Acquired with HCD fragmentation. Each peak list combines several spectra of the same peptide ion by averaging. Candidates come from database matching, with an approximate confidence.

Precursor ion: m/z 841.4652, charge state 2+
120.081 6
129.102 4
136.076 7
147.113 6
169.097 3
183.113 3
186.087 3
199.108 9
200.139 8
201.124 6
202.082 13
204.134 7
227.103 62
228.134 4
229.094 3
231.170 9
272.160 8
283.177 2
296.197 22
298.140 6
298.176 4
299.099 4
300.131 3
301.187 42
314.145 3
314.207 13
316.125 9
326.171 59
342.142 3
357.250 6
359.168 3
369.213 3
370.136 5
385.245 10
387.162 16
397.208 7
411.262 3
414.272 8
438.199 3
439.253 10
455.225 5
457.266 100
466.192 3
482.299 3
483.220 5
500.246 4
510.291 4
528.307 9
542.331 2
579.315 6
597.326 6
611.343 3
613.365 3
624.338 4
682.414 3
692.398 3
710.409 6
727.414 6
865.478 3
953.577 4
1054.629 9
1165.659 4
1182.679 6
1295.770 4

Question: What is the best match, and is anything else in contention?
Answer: SNNALQTIINAQLPGK
Estimated confidence: near certain

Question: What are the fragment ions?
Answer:
y(1)-H2O: 129.102
y(1): 147.113
b(2): 202.082
y(2): 204.134
y(3)-H2O: 283.177
b(3)-NH3: 299.099
internal-NNA: 300.131
y(3): 301.187
internal-NAQ: 314.145
b(3): 316.125
a(4): 359.168
b(4)-NH3: 370.136
b(4): 387.162
y(4): 414.272
b(5)-NH3: 483.220
b(5): 500.246
y(5): 542.331
y(6): 613.365
y(7): 727.414
y(9): 953.577
y(10): 1054.629
y(11)-NH3: 1165.659
y(11): 1182.679
y(12): 1295.770

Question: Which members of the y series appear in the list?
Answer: y1, y2, y3, y4, y5, y6, y7, y9, y10, y11 and y12.

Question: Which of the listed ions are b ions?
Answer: b2, b3, b4 and b5.

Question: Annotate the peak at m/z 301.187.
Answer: Identity of m/z 301.187: y(3) - the last 3 residues (PGK), charge 1+.